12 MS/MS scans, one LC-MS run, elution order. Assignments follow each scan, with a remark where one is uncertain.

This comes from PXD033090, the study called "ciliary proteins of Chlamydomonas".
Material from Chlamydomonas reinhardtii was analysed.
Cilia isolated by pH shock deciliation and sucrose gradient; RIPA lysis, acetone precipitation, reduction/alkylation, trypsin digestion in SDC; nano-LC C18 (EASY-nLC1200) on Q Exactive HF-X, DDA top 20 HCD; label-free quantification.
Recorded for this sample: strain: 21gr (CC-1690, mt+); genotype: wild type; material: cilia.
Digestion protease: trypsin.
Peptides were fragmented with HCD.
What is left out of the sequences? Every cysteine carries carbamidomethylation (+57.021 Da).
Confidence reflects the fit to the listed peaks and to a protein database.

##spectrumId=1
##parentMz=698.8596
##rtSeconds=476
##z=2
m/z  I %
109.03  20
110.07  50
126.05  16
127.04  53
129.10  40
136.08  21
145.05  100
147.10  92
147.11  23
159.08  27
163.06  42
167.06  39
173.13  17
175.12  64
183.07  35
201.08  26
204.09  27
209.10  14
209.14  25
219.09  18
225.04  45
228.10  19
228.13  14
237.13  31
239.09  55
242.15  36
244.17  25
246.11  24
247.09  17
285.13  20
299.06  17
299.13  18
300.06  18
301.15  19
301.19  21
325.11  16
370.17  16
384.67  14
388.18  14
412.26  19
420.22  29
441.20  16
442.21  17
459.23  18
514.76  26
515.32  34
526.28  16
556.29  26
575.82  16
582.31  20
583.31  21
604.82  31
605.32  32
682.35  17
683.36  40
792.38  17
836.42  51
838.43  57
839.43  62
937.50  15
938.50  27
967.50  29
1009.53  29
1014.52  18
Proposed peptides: {"GVGSSAVSLFMWR": 0.50}
Annotated peaks: a2 = 129.10 | y1 = 175.12 | b4 = 301.15 | b5-H2O = 370.17 | b5 = 388.18 | y6++ = 420.22 | b6-H2O = 441.20 | b6 = 459.23 | y10-H2O++ = 583.31 | y6 = 839.43 | y7 = 938.50 | y8 = 1009.53

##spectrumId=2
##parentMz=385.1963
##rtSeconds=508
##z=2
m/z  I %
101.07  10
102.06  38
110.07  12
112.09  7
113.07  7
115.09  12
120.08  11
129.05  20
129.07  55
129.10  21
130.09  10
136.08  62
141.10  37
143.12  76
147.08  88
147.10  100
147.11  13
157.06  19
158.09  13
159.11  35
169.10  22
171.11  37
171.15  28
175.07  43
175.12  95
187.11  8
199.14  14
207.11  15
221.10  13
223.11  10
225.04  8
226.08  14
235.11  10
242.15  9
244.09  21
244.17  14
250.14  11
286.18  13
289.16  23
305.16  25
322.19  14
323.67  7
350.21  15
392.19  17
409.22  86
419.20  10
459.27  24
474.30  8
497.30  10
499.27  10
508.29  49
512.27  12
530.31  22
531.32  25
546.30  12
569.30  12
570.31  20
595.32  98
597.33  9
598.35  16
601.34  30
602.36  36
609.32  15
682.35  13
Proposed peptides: {"SSSVFSR": 0.85}
Annotated peaks: imm. R-NH3 = 112.09 | imm. F = 120.08 | a2 = 147.08 | b2-H2O = 157.06 | y1-NH3 = 158.09 | b2 = 175.07 | y1 = 175.12 | b3-H2O = 244.09 | y5-H2O++ = 289.16 | y3-NH3 = 392.19 | y3 = 409.22 | y4 = 508.29 | y5 = 595.32 | y6 = 682.35

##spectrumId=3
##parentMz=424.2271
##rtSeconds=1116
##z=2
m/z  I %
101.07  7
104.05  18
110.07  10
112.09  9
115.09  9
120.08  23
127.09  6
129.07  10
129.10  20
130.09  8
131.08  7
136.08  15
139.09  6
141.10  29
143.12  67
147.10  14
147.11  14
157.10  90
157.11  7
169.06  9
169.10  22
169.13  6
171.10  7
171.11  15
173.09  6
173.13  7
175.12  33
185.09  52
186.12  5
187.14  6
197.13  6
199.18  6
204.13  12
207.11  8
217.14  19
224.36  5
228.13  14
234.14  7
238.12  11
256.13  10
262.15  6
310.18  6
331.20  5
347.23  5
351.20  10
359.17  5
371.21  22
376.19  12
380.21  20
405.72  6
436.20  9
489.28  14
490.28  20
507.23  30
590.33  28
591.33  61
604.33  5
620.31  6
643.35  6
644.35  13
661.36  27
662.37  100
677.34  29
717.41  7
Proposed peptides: {"GLGLATCR": 0.70}
Annotated peaks: imm. R-NH3 = 112.09 | a2 = 143.12 | y1-H2O = 157.11 | b2 = 171.11 | y1 = 175.12 | b3 = 228.13 | y3 = 436.20 | y4 = 507.23 | y6 = 677.34

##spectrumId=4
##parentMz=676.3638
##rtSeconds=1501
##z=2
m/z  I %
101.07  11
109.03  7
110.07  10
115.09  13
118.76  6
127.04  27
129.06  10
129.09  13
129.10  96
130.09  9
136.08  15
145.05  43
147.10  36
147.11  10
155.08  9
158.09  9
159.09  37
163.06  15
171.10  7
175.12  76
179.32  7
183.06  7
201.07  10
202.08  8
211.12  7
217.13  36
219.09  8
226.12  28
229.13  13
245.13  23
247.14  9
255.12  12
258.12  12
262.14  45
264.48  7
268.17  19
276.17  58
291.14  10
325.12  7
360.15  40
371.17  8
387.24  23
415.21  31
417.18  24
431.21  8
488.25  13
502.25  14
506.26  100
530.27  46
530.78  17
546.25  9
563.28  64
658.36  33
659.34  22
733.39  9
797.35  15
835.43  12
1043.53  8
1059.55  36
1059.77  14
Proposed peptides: no reliable match

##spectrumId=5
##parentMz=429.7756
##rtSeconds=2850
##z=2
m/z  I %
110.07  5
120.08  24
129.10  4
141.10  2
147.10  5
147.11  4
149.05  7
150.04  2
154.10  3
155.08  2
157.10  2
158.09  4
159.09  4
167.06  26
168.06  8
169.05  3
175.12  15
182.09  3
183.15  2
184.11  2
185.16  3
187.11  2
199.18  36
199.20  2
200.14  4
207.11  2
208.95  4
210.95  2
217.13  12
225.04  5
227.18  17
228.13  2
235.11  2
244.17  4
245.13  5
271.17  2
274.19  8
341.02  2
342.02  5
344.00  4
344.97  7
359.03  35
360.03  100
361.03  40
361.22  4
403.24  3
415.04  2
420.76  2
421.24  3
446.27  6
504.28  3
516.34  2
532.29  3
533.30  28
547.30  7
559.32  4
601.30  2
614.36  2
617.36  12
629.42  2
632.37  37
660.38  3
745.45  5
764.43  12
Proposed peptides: {"LLVSGTLR": 0.95}
Annotated peaks: y1-NH3 = 158.09 | y1 = 175.12 | a2 = 199.18 | b2 = 227.18 | y2-NH3 = 271.17 | y4 = 446.27 | y5 = 533.30 | y6-H2O = 614.36 | y6 = 632.37 | y7 = 745.45

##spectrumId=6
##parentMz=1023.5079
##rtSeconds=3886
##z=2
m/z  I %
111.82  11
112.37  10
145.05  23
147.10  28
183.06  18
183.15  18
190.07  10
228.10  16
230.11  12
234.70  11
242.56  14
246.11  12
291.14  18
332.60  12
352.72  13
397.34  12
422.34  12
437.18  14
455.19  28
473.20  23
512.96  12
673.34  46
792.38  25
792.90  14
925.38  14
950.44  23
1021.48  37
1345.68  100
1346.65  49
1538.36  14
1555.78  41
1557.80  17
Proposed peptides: {"SSASGTPLPGGIASATSQSGGGAK": 0.90}
Annotated peaks: b3-H2O = 228.10 | int(ASA) = 230.11 | b3 = 246.11 | b6-H2O = 473.20 | y16++ = 673.34 | y9 = 792.38 | y11 = 950.44 | y12 = 1021.48 | y16 = 1345.68 | y18 = 1555.78

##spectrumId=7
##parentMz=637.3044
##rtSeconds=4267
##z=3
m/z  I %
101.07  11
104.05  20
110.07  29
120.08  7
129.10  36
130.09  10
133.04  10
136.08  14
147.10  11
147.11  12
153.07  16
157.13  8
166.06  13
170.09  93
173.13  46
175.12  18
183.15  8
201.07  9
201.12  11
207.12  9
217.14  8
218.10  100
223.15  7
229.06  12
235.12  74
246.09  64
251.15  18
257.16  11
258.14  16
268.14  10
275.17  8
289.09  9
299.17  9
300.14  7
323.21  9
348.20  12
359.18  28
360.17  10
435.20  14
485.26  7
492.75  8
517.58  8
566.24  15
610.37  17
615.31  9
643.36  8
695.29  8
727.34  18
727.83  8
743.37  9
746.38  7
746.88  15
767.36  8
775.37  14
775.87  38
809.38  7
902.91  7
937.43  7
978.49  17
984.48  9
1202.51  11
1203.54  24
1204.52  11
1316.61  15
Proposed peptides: no reliable match

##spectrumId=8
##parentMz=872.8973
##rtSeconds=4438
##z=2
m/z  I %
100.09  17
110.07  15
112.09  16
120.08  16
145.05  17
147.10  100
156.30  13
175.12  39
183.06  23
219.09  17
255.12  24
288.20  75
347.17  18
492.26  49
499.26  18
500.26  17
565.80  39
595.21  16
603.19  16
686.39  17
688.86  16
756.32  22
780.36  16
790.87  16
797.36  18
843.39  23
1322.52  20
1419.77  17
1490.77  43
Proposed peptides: unknown

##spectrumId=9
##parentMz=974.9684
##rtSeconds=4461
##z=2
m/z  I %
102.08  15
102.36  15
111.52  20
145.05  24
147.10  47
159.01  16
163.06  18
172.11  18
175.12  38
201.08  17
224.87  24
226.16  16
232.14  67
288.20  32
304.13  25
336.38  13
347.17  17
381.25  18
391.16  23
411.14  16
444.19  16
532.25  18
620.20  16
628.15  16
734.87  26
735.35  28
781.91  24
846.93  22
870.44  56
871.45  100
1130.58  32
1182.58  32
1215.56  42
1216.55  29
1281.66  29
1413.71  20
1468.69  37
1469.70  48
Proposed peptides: unidentified

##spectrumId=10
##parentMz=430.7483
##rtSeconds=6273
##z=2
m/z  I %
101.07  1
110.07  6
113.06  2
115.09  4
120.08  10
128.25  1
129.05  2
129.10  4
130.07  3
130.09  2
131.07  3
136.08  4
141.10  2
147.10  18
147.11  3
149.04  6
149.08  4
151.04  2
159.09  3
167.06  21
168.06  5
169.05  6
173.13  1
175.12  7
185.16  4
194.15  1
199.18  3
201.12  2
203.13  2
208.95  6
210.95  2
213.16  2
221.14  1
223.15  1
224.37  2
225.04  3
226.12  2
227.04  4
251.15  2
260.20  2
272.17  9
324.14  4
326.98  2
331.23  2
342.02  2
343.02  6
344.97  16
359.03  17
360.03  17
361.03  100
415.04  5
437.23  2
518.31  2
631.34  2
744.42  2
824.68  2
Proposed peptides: no peptide assigned

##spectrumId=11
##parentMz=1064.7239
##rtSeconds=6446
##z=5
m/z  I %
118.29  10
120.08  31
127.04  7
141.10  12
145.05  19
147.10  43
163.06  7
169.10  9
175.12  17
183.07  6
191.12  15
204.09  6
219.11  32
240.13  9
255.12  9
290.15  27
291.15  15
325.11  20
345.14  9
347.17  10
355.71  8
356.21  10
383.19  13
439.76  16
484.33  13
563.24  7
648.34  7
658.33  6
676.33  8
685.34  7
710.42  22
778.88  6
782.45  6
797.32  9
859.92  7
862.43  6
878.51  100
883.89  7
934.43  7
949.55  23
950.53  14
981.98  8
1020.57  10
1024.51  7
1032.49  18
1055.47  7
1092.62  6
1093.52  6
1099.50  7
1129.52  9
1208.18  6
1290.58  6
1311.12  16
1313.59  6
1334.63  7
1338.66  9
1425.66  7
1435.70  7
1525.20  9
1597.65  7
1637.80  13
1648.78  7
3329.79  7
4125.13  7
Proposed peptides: unknown

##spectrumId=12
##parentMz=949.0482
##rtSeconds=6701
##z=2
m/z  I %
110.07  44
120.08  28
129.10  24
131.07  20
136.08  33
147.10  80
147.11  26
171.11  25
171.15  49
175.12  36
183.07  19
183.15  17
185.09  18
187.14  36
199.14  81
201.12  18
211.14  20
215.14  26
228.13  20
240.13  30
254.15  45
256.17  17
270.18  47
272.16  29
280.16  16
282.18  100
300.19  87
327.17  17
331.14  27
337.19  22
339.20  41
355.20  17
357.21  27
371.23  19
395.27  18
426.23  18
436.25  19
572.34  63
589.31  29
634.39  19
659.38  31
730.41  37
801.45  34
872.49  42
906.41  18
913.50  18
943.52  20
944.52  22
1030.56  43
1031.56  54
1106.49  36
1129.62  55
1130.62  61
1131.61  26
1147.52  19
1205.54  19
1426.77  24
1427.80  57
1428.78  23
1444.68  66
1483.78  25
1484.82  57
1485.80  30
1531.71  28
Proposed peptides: unknown